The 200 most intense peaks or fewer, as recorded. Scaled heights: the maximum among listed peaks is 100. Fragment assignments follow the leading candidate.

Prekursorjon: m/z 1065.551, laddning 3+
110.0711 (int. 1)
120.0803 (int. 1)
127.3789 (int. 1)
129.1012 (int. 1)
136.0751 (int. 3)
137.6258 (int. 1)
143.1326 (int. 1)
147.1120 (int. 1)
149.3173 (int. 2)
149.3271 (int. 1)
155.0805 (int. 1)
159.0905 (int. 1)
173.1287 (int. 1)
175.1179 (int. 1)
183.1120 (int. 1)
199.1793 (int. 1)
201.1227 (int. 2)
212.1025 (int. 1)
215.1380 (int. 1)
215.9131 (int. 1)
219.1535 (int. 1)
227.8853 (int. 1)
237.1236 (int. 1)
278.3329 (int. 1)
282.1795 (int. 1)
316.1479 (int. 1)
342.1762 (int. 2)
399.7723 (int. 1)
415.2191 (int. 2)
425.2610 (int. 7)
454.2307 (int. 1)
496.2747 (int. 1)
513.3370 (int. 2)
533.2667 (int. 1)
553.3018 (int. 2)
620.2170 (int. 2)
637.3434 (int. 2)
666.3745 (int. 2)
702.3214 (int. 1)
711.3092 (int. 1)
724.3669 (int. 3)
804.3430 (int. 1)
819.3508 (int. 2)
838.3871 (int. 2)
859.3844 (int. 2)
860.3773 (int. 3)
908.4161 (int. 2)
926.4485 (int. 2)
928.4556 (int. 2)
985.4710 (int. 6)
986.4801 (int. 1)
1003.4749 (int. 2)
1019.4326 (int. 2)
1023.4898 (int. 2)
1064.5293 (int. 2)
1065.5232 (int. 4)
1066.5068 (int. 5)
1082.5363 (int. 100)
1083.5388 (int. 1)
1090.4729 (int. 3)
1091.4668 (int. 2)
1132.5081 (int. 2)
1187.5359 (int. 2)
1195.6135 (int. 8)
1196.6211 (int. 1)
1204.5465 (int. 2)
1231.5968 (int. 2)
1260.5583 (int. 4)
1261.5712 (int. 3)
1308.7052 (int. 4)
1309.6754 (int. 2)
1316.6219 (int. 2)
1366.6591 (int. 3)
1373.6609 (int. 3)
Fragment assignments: 175.12 = y1 +R, 425.26 = y3 +HL, 637.34 = y5 +PD, 724.37 = y6 +S, 928.46 = y8 +GF, 985.47 = y9 +G, 1082.54 = y10 +P, 1195.61 = y11 +I, 1308.71 = y12 +L, 201.12 = b2 +VT, 415.22 = b4 +VD, 1309.68 = b13, 533.27 = y10-NH3++, 183.11 = b2-H2O, 282.18 = b3-H2O, 496.27 = b5-H2O, 553.30 = b6-H2O, 666.37 = b7-H2O, 173.13 = a2, 155.08 = int(PG), 212.10 = int(PGG), 316.15 = int(TVD), 620.22 = int(PEDYD), 110.07 = imm. H, 120.08 = imm. F, 136.08 = imm. Y, 986.48 = y9 isotope, 1083.54 = y10 isotope, 1196.62 = y11 isotope
Candidates, best first:
* VTVDVGIAEAKPEDYDALLIPGGFSPDHLR	fairly confident
Modifications: none
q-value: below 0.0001
Protein match: Uncharacterized protein SAV1875 (SAV1875, P0A0K0)
Residues: 51-80
Precursor neutral mass: 3193.631 Da
Order not fixed by the main ion series: V1-T2, V3-D4, V5-E13, D14-L18, G23-F24, P26-D27, H28-L29

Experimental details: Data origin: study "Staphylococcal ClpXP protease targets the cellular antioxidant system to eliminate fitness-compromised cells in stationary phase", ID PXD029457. The sample was obtained from Staphylococcus aureus. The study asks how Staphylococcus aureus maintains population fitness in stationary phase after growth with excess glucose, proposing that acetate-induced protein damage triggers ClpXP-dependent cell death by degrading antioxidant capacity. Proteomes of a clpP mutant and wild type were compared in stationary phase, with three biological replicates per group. The proteins had been digested by trypsin. The instrument used was Orbitrap Fusion Lumos.